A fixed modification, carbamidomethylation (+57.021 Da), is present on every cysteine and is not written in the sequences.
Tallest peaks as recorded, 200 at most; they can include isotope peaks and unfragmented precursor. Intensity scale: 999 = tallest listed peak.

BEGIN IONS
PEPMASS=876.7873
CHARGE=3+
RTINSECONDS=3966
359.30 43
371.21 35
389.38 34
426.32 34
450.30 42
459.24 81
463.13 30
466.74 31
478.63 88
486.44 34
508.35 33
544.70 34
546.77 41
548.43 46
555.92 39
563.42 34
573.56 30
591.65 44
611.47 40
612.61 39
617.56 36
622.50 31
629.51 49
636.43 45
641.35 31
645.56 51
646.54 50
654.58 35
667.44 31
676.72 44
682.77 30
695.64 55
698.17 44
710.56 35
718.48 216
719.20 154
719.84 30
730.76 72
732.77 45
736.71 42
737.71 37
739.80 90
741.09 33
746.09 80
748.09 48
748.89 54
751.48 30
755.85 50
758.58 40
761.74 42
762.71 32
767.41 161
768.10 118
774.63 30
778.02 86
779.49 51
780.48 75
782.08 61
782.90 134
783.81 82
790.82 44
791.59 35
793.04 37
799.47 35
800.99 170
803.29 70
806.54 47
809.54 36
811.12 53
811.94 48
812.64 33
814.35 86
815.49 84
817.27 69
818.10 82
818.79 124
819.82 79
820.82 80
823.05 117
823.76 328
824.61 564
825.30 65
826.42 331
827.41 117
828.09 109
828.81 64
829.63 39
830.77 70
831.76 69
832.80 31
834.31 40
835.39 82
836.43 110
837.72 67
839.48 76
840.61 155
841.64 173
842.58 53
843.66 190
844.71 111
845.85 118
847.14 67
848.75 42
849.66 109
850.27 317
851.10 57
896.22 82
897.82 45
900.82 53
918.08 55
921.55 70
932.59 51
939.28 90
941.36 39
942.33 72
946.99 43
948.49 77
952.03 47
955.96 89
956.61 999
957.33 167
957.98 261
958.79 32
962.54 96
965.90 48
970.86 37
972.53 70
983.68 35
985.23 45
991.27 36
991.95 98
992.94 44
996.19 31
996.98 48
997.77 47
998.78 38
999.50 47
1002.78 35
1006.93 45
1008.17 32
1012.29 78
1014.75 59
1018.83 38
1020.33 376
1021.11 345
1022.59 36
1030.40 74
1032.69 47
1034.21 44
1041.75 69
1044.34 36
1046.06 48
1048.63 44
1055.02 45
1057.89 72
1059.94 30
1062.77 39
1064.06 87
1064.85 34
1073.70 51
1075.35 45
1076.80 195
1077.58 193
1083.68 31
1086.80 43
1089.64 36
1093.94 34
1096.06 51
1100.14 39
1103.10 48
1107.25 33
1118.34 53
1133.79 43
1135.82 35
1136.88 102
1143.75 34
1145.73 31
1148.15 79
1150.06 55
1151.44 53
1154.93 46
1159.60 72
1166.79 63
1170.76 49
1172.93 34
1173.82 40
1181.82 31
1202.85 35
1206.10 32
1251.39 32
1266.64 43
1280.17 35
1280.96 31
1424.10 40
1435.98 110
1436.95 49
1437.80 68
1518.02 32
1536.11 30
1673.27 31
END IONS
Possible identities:
1. ETVM[Oxidation]LGAFISKPSASHPSGSGTVVPR - probable, 90%
Formula: C114H186N32O37S
Mass error: +0.9 ppm
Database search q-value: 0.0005
Neutral mass: 2627.340 Da
Residues whose order the peaks leave open: E1-V3, G6-A7, F8-I9, P12-H16, P17-G19, S20-V23, V24-P25
Peak assignments:
m/z 371.21: y3 +VPR
m/z 956.61: y10
m/z 1435.98: y15
m/z 782.90: y16++ +K
m/z 826.42: y17++ +S
m/z 955.96: y19++ +FI
m/z 1020.33: y21++ +GA
m/z 1076.80: y22++ +L
m/z 767.41: y23+++ +M[Oxidation]
m/z 957.33: b19++
m/z 818.79: b25+++
m/z 459.24: b4-H2O
m/z 718.48: y15++ or b7
m/z 828.09: b16-H2O++ or y25-H2O+++
m/z 991.95: y20++ or b20-H2O++
m/z 1436.95: y15 isotope

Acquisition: The material is from Gallus gallus. The study asks how the proteome of the hen egg vitelline membrane changes during 28 days of egg storage at 4 °C and at 20 °C. Membranes from freshly laid eggs and from stored eggs were pooled (six pools of four eggs per condition) and analysed by label-free GeLC-MS/MS in technical triplicate. Sample conditions: strain: Lohmann Tradition laying hens; material: egg vitelline membrane; time: 28 days storage; treatment: storage at 4 °C. Digestion enzyme: trypsin. The instrument used was LTQ Orbitrap Velos. Expect fragment mass errors of up to 0.5 m/z.